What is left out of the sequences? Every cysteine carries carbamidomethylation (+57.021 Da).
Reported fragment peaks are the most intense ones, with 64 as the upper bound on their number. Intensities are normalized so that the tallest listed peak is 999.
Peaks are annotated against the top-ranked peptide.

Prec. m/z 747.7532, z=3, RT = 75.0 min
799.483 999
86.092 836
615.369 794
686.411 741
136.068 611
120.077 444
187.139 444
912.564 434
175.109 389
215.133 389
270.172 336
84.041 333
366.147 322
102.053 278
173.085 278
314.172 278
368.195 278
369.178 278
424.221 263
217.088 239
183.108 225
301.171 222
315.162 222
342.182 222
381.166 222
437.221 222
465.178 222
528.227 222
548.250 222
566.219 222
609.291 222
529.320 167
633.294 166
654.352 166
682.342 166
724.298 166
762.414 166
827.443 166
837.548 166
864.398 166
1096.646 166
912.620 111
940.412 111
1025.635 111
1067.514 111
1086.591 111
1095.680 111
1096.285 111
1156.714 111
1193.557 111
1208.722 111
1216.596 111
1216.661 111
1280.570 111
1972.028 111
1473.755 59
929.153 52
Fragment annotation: 187.139 y3^2+, 615.369 y6, 686.411 y7, 799.483 y8, 912.564 y9, 1025.635 y10, 1156.714 y11, 215.133 b2, 529.320 b5, 1216.596 b12, 654.352 b7-NH3, 1067.514 b11-H2O, 342.182 int GANV, 102.053 imm. E
Possible sequences:
1) TLSNLAAEEGVMILIAGANVVR: very likely
Formula: C97H169N27O31S
Theoretical neutral mass: 2240.2199 Da
Precursor mass error: +8.0 ppm
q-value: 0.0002
Residues whose order the peaks leave open: T1-L2, S3-L5, A6-V11, G17-N19, V20-R22

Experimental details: Protein digestion was performed with trypsin.